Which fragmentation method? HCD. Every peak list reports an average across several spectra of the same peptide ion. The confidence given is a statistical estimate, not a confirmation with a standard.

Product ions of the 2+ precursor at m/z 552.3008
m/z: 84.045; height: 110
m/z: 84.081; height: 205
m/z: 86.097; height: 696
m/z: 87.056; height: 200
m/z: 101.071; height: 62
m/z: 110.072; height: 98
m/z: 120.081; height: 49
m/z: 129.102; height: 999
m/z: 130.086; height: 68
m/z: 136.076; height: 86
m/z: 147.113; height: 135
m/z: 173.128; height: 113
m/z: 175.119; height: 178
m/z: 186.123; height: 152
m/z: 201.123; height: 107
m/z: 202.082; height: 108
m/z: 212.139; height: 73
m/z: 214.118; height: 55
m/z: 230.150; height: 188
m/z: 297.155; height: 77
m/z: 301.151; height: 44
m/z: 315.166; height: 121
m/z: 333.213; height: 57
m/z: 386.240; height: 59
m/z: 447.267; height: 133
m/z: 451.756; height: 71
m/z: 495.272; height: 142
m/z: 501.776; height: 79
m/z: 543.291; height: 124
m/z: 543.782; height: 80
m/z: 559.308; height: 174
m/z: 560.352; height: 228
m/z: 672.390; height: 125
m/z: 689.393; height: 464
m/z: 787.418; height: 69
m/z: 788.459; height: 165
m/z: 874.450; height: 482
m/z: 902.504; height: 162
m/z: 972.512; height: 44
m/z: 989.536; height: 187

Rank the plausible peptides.
TKSDLPESVK [0.99]

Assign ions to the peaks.
imm E-H2O 84.045; imm K-NH3 84.081; imm L/I 86.097; y1-H2O 129.102; y1-NH3 130.086; y1 147.113; b2-H2O 212.139; b2 230.150; y3 333.213; y9^2+ 501.776; p-H2O^2+ 543.291; p-NH3^2+ 543.782; y5 559.308; y6 672.390; y7 787.418; y8 874.450